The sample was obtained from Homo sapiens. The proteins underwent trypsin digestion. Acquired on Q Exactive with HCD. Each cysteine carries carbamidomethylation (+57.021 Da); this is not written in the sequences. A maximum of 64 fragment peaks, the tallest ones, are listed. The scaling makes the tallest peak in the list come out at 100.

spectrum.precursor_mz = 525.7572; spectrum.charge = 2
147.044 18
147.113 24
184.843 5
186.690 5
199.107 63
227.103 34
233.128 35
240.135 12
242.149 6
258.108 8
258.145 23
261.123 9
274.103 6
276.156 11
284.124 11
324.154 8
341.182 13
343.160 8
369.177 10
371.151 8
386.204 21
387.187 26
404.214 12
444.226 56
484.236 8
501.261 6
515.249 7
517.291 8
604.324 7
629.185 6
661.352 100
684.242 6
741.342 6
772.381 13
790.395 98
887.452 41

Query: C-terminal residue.
K = lysine.

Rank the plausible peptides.
YPEGSLQEK [almost certain, 99%]

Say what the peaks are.
147.113,y(1)
199.107,int. PE-CO
227.103,int. PE
233.128,a(2)
242.149,int. LQ
258.108,int. QE
258.145,y(2)-H2O
261.123,b(2)
274.103,int. EGS
276.156,y(2)
284.124,int. PEG
386.204,y(3)-H2O
387.187,y(3)-NH3
404.214,y(3)
444.226,y(8)++
484.236,int. PEGSL
517.291,y(4)
604.324,y(5)
661.352,y(6)
772.381,y(7)-H2O
790.395,y(7)
887.452,y(8)

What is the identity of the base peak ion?
You are looking at y(6) at m/z 661.352, which corresponds to the last 6 residues (GSLQEK), charge 1+.